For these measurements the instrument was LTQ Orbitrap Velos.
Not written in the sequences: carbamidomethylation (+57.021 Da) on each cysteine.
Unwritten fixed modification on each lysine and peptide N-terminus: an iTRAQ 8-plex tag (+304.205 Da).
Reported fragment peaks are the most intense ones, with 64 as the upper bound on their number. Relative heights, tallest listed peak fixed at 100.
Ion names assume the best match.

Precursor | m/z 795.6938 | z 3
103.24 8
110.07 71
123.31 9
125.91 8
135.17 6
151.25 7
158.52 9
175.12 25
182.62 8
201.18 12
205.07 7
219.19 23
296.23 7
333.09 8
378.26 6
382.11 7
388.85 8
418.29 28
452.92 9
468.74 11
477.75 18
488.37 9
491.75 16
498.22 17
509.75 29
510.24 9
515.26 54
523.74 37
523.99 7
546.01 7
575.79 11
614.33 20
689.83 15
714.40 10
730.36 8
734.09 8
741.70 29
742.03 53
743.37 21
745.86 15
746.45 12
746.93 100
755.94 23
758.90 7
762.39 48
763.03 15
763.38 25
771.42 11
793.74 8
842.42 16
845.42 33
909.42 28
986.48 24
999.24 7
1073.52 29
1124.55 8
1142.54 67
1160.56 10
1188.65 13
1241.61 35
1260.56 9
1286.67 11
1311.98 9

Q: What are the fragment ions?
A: imm. H 110.07; y1 175.12; b1 418.29; y4-17 498.22; y4 515.26; b6^2 523.74; y5 614.33; y13-98^2 689.83; y6 743.37; b4 762.39; p-98^3 763.03; b4+i 763.38; y7 842.42; b5-64 845.42; b5 909.42; y9 986.48; y10 1073.52; y11-98 1142.54; y12-98 1241.61

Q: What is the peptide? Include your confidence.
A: LNDDM[+15.9949]HVS[+79.9663]SGSVEVPNER, 85%; LNDDM[+15.9949]HVSS[+79.9663]GSVEVPNER, 15%

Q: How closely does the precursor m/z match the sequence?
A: Against the calculated m/z of 795.6947, the error is -1.1 ppm.

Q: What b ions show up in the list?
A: b1, b4, b5 and b6.